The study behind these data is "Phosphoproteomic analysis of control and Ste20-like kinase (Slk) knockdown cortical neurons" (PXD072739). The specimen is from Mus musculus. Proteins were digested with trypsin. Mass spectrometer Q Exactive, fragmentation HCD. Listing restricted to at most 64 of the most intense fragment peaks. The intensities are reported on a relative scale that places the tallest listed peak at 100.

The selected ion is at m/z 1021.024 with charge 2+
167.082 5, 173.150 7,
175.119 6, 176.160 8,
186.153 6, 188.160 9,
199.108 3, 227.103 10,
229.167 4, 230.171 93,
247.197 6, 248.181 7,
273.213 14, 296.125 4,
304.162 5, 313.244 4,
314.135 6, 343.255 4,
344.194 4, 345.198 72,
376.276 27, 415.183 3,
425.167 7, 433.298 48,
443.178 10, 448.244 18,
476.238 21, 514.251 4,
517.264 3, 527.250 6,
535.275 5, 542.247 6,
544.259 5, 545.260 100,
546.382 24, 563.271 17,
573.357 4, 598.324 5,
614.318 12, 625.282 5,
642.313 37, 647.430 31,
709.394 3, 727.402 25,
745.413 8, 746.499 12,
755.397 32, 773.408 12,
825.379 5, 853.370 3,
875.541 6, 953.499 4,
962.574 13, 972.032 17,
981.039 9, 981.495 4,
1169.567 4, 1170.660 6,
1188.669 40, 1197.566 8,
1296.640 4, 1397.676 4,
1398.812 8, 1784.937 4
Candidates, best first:
1. (+229.16)-DMS(+79.97)PLPESEVTLGK(+229.16), probability 99%
Explained intensity: 74%
Backbone bonds with an ion: 11 of 13
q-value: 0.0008
Source protein: Microtubule-associated protein 4 (Map4, P27546)
Position in protein: 473-486
Neutral mass: 2040.033 Da
Residues whose order the peaks leave open: P4-L5, P6-E7
Marked peaks: 376.28 is y1, 433.30 is y2, 546.38 is y3, 647.43 is y4, 746.50 is y5, 875.54 is y6, 962.57 is y7, 1188.67 is y9, 1398.81 is y11, 345.20 is b1, 476.24 is b2, 853.37 is b5, 1170.66 is y9-H2O, 545.26 is b3-H3PO4, 642.31 is b4-H3PO4, 755.40 is b5-H3PO4, 981.50 is b7-H3PO4, 1197.57 is b9-H3PO4, 1296.64 is b10-H3PO4, 1397.68 is b11-H3PO4, 448.24 is a2, 825.38 is a5, 972.03 is precursor-H3PO4^2+, 199.11 is internal PE-CO, 227.10 is internal PE, 296.13 is internal PES-H2O, 314.14 is internal PES, 443.18 is internal PESE, 542.25 is internal PESEV, 230.17 is tag ion